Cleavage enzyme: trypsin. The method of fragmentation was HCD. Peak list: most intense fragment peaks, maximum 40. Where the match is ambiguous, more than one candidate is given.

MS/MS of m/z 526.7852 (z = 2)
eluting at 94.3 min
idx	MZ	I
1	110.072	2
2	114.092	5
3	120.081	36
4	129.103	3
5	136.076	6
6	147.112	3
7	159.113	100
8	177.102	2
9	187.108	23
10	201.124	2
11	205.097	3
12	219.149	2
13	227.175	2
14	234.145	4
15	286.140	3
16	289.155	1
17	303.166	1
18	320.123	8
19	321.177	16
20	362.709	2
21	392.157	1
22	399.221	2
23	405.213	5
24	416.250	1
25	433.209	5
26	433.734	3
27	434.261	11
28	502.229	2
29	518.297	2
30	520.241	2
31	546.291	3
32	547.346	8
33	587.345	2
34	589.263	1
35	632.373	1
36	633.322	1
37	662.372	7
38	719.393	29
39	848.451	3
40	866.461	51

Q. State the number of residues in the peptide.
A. 10 residues.

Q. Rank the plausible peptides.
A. SVFGDILSSK - 99%

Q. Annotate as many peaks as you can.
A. 147.112 = y1, 234.145 = y2, 321.177 = y3, 434.261 = y4, 547.346 = y5, 662.372 = y6, 719.393 = y7, 866.461 = y8, 433.734 = y8++, 187.108 = b2, 129.103 = y1-H2O, 303.166 = y3-H2O, 416.250 = y4-H2O, 848.451 = y8-H2O, 159.113 = a2, 177.102 = int(FG-CO), 201.124 = int(LS), 205.097 = int(FG), 227.175 = int(IL), 286.140 = int(GDI), 320.123 = int(FGD), 399.221 = int(GDIL), 433.209 = int(FGDI), 120.081 = Imm-F

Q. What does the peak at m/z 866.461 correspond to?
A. At m/z 866.461: y8, corresponding to the last 8 residues (FGDILSSK), charge 1+.

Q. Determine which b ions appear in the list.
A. b2.

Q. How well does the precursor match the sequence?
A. Referenced to the computed m/z of 526.7848, the error is +0.8 ppm.

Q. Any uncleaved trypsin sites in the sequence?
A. The peptide contains none.